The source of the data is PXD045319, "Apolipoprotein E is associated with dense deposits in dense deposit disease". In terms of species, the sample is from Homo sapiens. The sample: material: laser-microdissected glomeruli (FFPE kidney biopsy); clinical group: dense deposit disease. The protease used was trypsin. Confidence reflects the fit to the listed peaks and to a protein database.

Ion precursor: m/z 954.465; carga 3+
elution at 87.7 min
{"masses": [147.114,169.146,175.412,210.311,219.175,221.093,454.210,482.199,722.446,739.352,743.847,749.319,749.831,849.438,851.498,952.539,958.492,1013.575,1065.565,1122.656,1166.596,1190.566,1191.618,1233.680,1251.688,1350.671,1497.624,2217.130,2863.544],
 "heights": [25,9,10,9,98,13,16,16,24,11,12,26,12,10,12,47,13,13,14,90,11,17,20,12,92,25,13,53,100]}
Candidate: YGGGFYSTQDTINAIEGLTEYSLLVK with a sodium ion in place of a proton (+21.982 Da) (unlocalised)
Probability correct: 0.40
Other contenders: none of these 0.60
Measured neutral mass: 2860.373 Da
Assignments: y1 = 147.114, b2 = 221.093, a5 = 454.210, b5 = 482.199, y6 = 722.446, y7 = 851.498, y8 = 952.539, y19++ = 1065.565, y10 = 1122.656, y11-H2O = 1233.680, y11 = 1251.688, b14 = 1497.624, y20 = 2217.130